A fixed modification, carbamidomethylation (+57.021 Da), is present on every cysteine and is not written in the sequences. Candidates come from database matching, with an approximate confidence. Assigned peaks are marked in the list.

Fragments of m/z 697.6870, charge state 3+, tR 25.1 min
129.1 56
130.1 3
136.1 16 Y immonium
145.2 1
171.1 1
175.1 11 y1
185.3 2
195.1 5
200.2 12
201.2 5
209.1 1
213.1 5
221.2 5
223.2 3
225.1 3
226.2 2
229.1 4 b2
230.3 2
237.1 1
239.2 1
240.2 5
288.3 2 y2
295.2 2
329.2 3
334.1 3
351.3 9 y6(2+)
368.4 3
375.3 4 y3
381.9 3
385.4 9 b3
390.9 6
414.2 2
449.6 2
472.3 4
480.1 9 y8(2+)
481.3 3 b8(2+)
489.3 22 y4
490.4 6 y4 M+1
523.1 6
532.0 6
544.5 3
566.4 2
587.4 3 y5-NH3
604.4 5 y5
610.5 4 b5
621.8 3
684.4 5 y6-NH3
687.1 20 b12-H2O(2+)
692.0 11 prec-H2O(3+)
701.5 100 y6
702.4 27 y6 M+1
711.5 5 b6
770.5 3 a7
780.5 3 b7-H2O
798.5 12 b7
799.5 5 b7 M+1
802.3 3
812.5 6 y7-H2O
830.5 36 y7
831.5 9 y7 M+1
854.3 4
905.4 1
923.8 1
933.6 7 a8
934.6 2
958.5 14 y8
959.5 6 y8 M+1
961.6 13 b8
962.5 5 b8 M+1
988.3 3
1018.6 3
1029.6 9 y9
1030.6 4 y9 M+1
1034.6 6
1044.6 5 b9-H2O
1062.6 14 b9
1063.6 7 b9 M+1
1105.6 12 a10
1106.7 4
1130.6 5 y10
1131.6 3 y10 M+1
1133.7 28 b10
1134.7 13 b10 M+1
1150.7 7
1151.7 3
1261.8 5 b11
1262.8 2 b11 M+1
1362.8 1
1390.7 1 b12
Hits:
1. VERPQTSYTAKEPDNSIR | 99%
Modified residues: none
Calculated monoisotopic mass: 2090.0392 Da
Mass error: -0.0 ppm
Bond coverage: 15 of 17
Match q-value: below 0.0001
Protein match: Putative thiosulfate sulfurtransferase (MSMEG_5789, A0R4C9)
Protein positions: 128-145
Organism: Mycolicibacterium smegmatis
Measured neutral mass: 2090.039 Da
Order not fixed by the main ion series: V1-E2, P4-Q5

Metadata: The sample material stems from Mycolicibacterium smegmatis. Recorded for this sample: material: whole cells; medium: Middlebrook 7H9; time: mid-exponential phase (OD600 0.8); genotype: wild type. Protease: trypsin. Data were collected on Orbitrap Fusion. Expect fragment mass errors of up to 0.5 m/z.